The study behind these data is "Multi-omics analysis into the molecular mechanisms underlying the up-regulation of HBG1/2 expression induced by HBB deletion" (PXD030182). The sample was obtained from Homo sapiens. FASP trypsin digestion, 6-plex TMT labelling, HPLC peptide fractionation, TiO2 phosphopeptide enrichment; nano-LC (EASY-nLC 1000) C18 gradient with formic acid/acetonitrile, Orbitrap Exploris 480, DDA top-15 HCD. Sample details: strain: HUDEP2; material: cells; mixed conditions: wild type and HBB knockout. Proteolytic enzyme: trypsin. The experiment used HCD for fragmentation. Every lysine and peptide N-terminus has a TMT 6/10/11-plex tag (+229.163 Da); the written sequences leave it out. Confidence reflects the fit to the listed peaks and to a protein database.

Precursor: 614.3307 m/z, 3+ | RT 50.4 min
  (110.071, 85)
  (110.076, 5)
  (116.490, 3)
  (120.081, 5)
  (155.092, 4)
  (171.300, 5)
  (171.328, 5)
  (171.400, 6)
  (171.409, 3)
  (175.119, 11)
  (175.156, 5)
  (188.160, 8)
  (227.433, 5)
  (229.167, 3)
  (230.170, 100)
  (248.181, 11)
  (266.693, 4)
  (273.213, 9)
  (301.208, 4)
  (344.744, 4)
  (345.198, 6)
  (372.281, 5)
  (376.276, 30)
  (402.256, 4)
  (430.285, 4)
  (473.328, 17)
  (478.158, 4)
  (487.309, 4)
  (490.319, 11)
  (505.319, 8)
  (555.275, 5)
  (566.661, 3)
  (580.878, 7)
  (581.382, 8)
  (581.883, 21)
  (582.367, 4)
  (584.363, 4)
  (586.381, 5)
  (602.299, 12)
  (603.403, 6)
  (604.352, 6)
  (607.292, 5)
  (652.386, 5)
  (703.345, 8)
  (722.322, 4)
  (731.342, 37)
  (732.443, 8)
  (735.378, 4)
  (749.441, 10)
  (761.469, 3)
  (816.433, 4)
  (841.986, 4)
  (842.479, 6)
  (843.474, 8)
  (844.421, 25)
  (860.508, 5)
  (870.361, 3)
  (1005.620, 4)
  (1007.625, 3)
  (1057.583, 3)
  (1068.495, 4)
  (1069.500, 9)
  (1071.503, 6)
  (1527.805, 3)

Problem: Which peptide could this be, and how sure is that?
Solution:
#1 ENEELHQELNK - 99%

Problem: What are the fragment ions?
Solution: y1 376.28; y2 490.32; y3 603.40; y4 732.44; y5 860.51; b3 602.30; b4 731.34; b5 844.42; b7^2 555.28; y3-NH3 586.38; y5-NH3 843.47; a4 703.35; a5 816.43; imm H 110.07; whole tag 230.17